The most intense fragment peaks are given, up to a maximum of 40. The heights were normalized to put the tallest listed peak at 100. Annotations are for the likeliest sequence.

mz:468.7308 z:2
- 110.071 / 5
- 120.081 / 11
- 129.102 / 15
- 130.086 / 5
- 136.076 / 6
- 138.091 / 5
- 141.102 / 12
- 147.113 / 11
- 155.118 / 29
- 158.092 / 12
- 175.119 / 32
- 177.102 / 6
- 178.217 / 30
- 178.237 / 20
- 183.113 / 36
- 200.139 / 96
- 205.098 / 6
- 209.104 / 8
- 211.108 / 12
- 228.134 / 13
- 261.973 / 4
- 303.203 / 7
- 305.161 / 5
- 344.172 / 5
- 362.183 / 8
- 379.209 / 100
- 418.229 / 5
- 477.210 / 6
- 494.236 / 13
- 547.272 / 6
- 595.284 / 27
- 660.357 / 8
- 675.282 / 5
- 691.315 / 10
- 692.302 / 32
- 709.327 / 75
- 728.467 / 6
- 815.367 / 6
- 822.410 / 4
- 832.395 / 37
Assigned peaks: 175.119 [y1 +R], 379.209 [y3 +GF], 494.236 [y4 +D], 595.284 [y5 +T], 709.327 [y6 +N], 822.410 [y7 +L], 228.134 [b2 +NL], 158.092 [y1-NH3], 305.161 [y2-NH3], 362.183 [y3-NH3], 477.210 [y4-NH3], 691.315 [y6-H2O], 692.302 [y6-NH3], 211.108 [b2-NH3], 200.139 [a2], 177.102 [int(GF-CO)], 205.098 [int(GF)], 120.081 [imm F]
Call: NLNTDGFR (99%)
Modifications: none; Chemical formula: C39H61N13O14; Observed mass: 935.447 Da
Further peaks fit a co-eluting peptide: VKETDAVIEDGVK (3+), giving 147.113 [y1], 303.203 [y3], 418.229 [y4], 547.272 [y5], 660.357 [y6]

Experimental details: The sample originates from Arabidopsis thaliana. The proteins underwent trypsin digestion. Precursors were fragmented using HCD.